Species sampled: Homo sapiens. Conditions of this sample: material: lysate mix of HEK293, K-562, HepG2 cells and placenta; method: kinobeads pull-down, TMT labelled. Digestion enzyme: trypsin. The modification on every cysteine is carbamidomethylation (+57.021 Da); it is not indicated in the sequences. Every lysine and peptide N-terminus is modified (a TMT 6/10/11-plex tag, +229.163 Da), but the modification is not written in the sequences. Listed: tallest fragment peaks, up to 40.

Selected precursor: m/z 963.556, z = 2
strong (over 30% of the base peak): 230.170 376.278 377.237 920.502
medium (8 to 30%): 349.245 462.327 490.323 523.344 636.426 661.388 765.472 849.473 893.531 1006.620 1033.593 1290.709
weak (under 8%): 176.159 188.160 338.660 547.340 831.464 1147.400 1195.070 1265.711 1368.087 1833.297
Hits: {"FIGNSTAIQELFK": "firm, 99%"}
Modified residues: only the fixed ones | Molecular formula: C84[13C]8H146N18[15N]2O24 | Calculated mass: 1925.1028 Da | Matched intensity: 91% | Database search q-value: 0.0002 | Cleavage: one end was not made by the enzyme | Stretches of unproven order: S5-T6
Explained peaks:
| m/z | ion |
|---|---|
| 230.170 | tag ion |
| 349.245 | a1 |
| 376.278 | y1 |
| 377.237 | b1 |
| 462.327 | a2 |
| 490.323 | b2 |
| 523.344 | y2 |
| 547.340 | b3 |
| 636.426 | y3 |
| 661.388 | b4 |
| 765.472 | y4 |
| 831.464 | b6-H2O |
| 849.473 | b6 |
| 893.531 | y5 |
| 920.502 | b7 |
| 1006.620 | y6 |
| 1033.593 | b8 |
| 1265.711 | y9 |
| 1290.709 | b10 |